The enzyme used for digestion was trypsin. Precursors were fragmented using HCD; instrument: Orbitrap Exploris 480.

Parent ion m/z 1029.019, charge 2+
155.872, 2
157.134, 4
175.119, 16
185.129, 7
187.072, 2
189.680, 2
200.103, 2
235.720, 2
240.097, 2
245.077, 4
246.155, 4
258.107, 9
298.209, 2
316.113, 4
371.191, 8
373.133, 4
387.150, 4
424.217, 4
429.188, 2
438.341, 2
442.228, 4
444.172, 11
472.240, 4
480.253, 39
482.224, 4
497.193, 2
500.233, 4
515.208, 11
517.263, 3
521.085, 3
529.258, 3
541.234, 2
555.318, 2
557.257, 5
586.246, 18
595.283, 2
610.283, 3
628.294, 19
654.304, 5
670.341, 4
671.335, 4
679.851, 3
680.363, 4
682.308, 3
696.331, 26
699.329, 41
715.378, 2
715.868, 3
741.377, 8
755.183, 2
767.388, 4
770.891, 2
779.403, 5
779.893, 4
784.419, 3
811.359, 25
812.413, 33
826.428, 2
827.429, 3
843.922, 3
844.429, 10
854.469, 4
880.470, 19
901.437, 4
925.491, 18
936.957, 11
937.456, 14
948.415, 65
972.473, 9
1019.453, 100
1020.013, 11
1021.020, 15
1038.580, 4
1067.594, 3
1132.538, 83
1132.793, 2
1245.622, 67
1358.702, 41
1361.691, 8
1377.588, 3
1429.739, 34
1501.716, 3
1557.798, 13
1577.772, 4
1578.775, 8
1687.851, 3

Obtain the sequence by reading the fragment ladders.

A neutral mass of 2056.023 Da follows from the precursor at m/z 1029.019 with charge 2+.

Beginning at water plus a proton (19.018), read the y ions from the C-terminus:
y1 175.119: +156.101 = R
y2 246.155: +71.036 = A
y4 480.253: +234.098 = a gap (could be A + Y, or F + S, or H + P, in either order)
y5 595.283: +115.030 = D
y6 696.331: +101.048 = T
y7 811.359: +115.028 = D
y8 948.415: +137.056 = H
y9 1019.453: +71.038 = A
y10 1132.538: +113.085 = L/I
y11 1245.622: +113.084 = L/I
y12 1358.702: +113.080 = L/I
y13 1429.739: +71.037 = A
y14 1557.798: +128.059 = Q
What remains between the final y ion and the whole peptide (MH+)? 499.23 = a gap of unknown composition

b ions read from the N-terminal end; the starting point is a proton (1.007):
b2 185.129: +184.122 = a gap (could be A + L/I, in either order)
b ion 371.191: +186.062 = a gap (could be W, or A + D, or E + G, in either order)
b ion 500.233: +129.042 = E
b ion 628.294: +128.061 = Q
b ion 699.329: +71.035 = A
b ion 812.413: +113.084 = L/I
b ion 925.491: +113.078 = L/I
b ion 1038.580: +113.089 = L/I
b ion 1361.691: +323.111 = a gap of unknown composition
b ion 1577.772: +216.081 = a gap (could be C + L/I, or D + T, or E + S, in either order)

Sequence with mass gaps: <gap 184.122><gap 186.062>EQALLLAHDTD<gap 234.098>AR. Read L as L or I.

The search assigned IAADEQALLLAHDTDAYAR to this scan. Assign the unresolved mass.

184.122 Da is IA, whose residues add up to 184.121.
186.062 Da is AD, whose residues add up to 186.064.
234.098 Da is AY, whose residues add up to 234.100.
Calculated mass 2056.023 Da; observed 2056.023 Da.

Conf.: 99%
Marked peaks:
175.119,y1
246.155,y2
480.253,y4
595.283,y5
696.331,y6
811.359,y7
948.415,y8
1019.453,y9
1132.538,y10
1245.622,y11
1358.702,y12
679.851,y12++
1429.739,y13
715.378,y13++
1557.798,y14
779.403,y14++
843.922,y15++
901.437,y16++
936.957,y17++
972.473,y18++
185.129,b2
371.191,b4
500.233,b5
628.294,b6
699.329,b7
812.413,b8
925.491,b9
1038.580,b10
1361.691,b13
1577.772,b15
671.335,y12-NH3++
770.891,y14-NH3++
482.224,b5-H2O
610.283,b6-H2O
682.308,b7-NH3
157.134,a2
472.240,a5
784.419,a8
1020.013,parent-H2O++
187.072,int AD
200.103,int QA
240.097,int EQ-H2O
245.077,int DE
258.107,int EQ
316.113,int ADE
373.133,int DEQ
387.150,int AADE
442.228,int EQAL
444.172,int ADEQ
937.456,y17++ iso1